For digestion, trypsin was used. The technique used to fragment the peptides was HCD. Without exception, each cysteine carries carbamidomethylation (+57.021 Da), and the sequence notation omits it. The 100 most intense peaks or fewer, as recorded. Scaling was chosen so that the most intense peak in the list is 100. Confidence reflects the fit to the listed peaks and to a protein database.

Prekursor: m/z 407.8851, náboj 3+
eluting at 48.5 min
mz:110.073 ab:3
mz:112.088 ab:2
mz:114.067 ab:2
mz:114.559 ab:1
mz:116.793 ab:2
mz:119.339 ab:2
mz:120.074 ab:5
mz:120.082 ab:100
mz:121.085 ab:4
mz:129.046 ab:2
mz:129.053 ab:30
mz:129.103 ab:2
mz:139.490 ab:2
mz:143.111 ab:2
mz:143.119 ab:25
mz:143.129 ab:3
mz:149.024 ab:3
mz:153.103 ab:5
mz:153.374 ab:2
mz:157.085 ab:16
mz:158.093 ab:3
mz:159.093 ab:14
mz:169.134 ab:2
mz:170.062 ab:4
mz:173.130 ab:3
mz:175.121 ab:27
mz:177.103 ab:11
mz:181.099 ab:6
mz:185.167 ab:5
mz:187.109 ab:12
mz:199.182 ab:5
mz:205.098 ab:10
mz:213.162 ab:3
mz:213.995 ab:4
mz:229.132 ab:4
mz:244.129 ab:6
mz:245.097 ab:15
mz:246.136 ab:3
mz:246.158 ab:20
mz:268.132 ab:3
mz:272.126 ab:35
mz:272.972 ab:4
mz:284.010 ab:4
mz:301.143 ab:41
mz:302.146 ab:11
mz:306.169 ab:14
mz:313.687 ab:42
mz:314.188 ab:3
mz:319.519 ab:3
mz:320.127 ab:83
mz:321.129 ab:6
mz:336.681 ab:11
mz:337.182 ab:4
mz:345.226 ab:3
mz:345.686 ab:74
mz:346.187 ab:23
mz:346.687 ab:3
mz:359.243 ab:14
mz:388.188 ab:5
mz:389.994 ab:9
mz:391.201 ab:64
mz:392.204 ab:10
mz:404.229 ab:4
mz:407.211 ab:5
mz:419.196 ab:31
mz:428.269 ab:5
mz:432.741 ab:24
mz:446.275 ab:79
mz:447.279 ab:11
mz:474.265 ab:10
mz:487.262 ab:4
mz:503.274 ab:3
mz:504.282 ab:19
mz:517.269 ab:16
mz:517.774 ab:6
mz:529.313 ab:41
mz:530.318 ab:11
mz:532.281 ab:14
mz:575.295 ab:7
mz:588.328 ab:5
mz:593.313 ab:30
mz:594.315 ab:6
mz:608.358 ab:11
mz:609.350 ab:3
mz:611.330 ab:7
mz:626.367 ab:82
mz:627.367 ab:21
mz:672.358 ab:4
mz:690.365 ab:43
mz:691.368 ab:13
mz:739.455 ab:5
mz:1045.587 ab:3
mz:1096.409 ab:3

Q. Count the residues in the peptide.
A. It contains 11 residues.

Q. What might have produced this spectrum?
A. FGDVIPM[Oxidation]SLAR [0.99]

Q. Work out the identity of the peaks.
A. y1 175.121; y2 246.158; y3 359.243; y4 446.275; y5 593.313; y6 690.365; y6^2+ 345.686; b2 205.098; b3 320.127; b4 419.196; b5 532.281; y1-NH3 158.093; y2-NH3 229.132; y4-H2O 428.269; y5-CH4SO 529.313; y6-CH4SO 626.367; y6-H2O 672.358; y6-CH4SO^2+ 313.687; y6-H2O^2+ 336.681; y7-CH4SO 739.455; a2 177.103; a4 391.201; a5 504.282; internal VI-CO 185.167; internal VI 213.162; internal PM[Oxidation] 245.097; internal GDV 272.126; R-NH3 immonium 112.088; F immonium 120.082; F immonium iso1 121.085; y6-CH4SO^2+ iso1 314.188; b3 iso1 321.129; y6-H2O^2+ iso1 337.182; y6^2+ iso1 346.187; y6^2+ iso2 346.687; a4 iso1 392.204; y4 iso1 447.279; y5-CH4SO iso1 530.318; y5 iso1 594.315; y6-CH4SO iso1 627.367; y6 iso1 691.368

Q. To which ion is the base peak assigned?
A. The peak at m/z 120.082 is assigned to F immonium, which represents the immonium ion of phenylalanine.

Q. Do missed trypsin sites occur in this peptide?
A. Count: 0.

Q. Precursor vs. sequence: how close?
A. The calculated value is m/z 407.8814, and the resulting error is +9.1 ppm.

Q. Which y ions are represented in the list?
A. y1, y2, y3, y4, y5 and y6.